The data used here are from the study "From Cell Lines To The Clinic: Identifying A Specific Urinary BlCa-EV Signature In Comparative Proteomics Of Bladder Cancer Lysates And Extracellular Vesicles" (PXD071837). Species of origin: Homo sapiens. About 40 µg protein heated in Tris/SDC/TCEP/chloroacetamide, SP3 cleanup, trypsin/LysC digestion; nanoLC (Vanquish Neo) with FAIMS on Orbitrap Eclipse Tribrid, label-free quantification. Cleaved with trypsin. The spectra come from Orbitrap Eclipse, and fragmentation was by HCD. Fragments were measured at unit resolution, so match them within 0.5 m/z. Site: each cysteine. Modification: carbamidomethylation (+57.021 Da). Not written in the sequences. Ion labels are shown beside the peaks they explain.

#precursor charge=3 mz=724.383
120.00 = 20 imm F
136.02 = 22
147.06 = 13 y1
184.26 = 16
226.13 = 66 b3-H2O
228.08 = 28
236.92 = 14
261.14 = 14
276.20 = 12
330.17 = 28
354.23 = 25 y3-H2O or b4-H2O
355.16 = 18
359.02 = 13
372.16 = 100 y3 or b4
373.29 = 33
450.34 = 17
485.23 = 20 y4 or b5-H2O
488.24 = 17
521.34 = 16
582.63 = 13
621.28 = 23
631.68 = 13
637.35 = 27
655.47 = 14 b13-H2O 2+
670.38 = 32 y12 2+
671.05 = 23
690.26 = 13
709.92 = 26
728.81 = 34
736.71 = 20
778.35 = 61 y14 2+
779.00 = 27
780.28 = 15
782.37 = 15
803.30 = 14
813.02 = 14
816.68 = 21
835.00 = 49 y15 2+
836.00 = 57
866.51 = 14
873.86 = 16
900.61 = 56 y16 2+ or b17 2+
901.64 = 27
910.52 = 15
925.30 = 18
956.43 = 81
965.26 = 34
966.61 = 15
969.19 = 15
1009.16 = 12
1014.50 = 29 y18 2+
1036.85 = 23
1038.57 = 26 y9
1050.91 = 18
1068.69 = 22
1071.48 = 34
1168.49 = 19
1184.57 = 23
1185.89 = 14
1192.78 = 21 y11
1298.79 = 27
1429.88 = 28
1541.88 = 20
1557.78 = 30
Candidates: {"GSVQMLTDFGPHGVLFLPQK": 0.99}
PTMs: none
Molecular formula: C100H155N25O27S
Explained intensity: 32%
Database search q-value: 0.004
Taxon: Homo sapiens
Measured neutral mass: 2170.127 Da
Stretches of unproven order: G1-S2, V3-M5, T7-D8, G10-P11, H12-Q19